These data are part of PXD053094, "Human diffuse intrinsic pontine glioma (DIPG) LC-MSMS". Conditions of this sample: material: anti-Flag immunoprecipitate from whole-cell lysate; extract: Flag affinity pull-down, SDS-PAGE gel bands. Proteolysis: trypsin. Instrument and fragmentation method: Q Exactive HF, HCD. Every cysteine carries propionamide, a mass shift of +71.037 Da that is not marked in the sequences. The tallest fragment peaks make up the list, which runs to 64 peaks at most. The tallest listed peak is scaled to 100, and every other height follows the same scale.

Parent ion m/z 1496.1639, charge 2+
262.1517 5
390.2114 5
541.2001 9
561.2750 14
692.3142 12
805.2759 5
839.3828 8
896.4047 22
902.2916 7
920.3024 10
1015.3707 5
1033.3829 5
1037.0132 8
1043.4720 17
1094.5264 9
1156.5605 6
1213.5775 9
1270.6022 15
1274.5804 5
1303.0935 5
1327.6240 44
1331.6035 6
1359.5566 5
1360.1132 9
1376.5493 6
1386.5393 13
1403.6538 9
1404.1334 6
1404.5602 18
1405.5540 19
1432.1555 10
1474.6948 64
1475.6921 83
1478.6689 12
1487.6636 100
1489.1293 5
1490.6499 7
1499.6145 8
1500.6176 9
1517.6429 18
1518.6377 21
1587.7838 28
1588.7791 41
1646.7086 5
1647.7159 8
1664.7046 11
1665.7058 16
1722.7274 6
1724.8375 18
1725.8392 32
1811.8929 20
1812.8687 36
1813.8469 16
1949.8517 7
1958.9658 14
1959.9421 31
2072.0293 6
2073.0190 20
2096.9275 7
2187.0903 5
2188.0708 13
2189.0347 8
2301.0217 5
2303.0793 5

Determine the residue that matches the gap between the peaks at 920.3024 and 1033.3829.
The spacing of 113.0805 matches leucine or isoleucine (L/I), whose residue mass is 113.0841.

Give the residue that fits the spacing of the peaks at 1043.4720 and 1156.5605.
Here the gap is 113.0885, a match for leucine or isoleucine (L/I) with its residue mass of 113.0841.

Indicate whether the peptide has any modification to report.
No reportable modification.

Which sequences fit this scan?
EGSGGGGGMDDIFSHIFGGGLFGFMGNQSR - confident, 99%

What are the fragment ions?
262.1517  y2
390.2114  y3
541.2001  b8-H2O
561.2750  y5
692.3142  y6
805.2759  b10
839.3828  y7
896.4047  y8
902.2916  b11-H2O
920.3024  b11
1015.3707  b12-H2O
1033.3829  b12
1043.4720  y9
1156.5605  y10
1213.5775  y11
1270.6022  y12
1327.6240  y13
1376.5493  a15
1386.5393  b15-H2O
1404.5602  b15
1405.5540  b15+i
1474.6948  y14
1475.6921  y14+i
1487.6636  p-NH3^2
1499.6145  b16-H2O
1500.6176  b16-H2O+i
1517.6429  b16
1518.6377  b16+i
1587.7838  y15
1588.7791  y15+i
1646.7086  b17-H2O
1647.7159  b17-H2O+i
1664.7046  b17
1665.7058  b17+i
1724.8375  y16
1725.8392  y16+i
1811.8929  y17
1958.9658  y18
2072.0293  y19

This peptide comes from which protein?
DnaJ homolog subfamily A member 2 (DNAJA2, O60884), residues 76 to 105.

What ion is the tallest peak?
The peak at m/z 1487.6636 is assigned to p-NH3^2, which represents the whole peptide after loss of ammonia.